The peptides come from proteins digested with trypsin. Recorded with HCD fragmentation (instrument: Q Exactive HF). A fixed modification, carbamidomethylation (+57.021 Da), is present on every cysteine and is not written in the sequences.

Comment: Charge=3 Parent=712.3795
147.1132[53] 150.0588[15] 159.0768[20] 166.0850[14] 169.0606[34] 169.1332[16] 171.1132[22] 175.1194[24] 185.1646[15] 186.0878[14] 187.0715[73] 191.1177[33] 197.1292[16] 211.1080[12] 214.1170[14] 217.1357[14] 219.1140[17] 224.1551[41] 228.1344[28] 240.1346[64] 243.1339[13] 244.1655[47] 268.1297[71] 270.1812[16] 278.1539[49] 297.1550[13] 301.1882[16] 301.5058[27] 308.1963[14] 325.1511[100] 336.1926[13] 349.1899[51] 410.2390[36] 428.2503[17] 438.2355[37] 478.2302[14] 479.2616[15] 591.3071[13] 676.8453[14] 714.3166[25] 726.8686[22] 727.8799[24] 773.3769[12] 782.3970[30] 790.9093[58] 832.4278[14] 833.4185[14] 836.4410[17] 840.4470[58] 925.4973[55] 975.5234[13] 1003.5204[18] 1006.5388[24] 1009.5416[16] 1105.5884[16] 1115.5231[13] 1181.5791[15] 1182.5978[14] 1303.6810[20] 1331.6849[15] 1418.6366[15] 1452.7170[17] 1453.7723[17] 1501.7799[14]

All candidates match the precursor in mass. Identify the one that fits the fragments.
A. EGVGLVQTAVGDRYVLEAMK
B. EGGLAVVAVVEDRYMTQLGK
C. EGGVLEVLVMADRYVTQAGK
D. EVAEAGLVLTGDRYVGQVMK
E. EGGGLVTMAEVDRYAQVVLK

Selected: A, EGVGLVQTAVGDRYVLEAMK. How many b and y ions does each candidate match? 12 for A, 2 for B, 3 for C, 2 for D and 2 for E.

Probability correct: 99%
Identified fragments: 147.1132: y1, 159.0768: a2, 169.0606: b2-H2O, 171.1132: internal GL, 187.0715: b2, 214.1170: internal GVG, 228.1344: internal VQ, 243.1339: internal LE, 268.1297: b3-H2O, 270.1812: internal VGL, 278.1539: y2, 325.1511: b4-H2O, 349.1899: y3, 438.2355: b5-H2O, 478.2302: y4, 591.3071: y5, 726.8686: y13++, 782.3970: y14-NH3++, 790.9093: y14++, 840.4470: y15++, 925.4973: y17++, 1009.5416: y8, 1181.5791: y10